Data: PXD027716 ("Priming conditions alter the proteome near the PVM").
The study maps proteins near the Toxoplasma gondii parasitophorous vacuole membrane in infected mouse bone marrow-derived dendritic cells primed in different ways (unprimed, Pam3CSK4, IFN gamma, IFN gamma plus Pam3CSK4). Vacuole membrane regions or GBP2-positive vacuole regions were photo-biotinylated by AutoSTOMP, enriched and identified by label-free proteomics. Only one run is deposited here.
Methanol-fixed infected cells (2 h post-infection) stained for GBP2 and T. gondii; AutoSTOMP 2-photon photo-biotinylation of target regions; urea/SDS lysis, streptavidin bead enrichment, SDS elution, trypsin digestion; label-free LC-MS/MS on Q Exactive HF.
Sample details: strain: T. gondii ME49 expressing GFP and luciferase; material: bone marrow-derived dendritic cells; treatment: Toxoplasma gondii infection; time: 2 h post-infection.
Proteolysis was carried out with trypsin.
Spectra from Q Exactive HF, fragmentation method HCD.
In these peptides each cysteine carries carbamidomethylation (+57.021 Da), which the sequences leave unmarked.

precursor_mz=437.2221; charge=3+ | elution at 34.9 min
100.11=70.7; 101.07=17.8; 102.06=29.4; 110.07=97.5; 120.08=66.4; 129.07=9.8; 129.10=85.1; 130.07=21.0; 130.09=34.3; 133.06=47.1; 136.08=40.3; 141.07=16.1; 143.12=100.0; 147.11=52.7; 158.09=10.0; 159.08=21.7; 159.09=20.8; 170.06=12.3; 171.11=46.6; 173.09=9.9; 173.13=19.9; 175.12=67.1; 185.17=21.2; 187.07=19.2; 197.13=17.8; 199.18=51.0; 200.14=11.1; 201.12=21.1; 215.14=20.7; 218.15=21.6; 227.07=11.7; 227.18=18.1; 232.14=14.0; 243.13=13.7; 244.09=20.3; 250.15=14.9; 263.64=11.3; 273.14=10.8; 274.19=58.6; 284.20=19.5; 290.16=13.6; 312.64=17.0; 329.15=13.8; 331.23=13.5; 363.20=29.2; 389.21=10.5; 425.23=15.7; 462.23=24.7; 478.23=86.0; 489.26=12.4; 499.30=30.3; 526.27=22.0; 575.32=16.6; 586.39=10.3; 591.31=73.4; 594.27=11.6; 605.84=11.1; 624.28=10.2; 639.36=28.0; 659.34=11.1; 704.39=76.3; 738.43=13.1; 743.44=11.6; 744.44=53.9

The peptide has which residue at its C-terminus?
R, arginine.

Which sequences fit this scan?
DQAEQVLHDVR (99%)

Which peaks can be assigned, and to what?
175.12 [y1 +R] | 274.19 [y2 +V] | 389.21 [y3 +D] | 526.27 [y4 +H] | 263.64 [y4++] | 639.36 [y5 +L] | 738.43 [y6 +V] | 244.09 [b2 +DQ] | 158.09 [y1-NH3] | 425.23 [y7-NH3++] | 489.26 [y8-H2O++] | 227.07 [b2-NH3] | 329.15 [internal QAE] | 101.07 [immonium Q] | 102.06 [immonium E] | 110.07 [immonium H]
Looks chimeric with: GILIDTSR/2 at m/z 437.75, with 171.11 [b2] | 284.20 [b3] | 363.20 [y3] | 478.23 [y4] | 591.31 [y5] | 704.39 [y6]